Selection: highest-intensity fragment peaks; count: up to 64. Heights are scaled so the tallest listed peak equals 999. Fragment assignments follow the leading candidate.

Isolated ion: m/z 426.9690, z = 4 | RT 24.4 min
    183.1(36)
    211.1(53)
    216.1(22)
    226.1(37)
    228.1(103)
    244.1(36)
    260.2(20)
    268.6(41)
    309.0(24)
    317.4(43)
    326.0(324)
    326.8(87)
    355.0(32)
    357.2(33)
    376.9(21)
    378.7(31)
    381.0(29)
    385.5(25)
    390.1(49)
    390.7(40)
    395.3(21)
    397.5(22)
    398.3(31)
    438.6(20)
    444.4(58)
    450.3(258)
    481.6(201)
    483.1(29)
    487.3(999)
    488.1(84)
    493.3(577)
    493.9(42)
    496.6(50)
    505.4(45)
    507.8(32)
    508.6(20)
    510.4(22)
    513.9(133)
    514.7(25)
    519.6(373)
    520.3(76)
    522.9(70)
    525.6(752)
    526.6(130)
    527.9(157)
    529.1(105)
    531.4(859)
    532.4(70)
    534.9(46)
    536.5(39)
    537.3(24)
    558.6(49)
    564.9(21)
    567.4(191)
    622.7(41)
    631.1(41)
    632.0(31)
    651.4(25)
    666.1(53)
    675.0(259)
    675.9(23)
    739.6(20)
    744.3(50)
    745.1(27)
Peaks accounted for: 228.1 b_2, 357.2 b_3, 450.3 y_12+++, 493.3 y_13+++, 527.9 b_10++, 531.4 y_14+++ or y_9++, 567.4 y_10++, 651.4 y_5, 675.0 y_12++
Plausible peptides:
1) LNESQAPKADN[Deamidated]KFNK (55%)
2) LNESQAPKADNKFN[Deamidated]K (40%)
Taxon: Staphylococcus aureus | Precursor neutral mass: 1703.847 Da

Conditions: Sample origin: Homo sapiens. Sample details: extract: chromatin immunoprecipitation, on-bead tryptic digest. Digestion protease: trypsin. Instrument and fragmentation method: LTQ Orbitrap Velos, CID. Fragment m/z values are accurate only to about 0.5.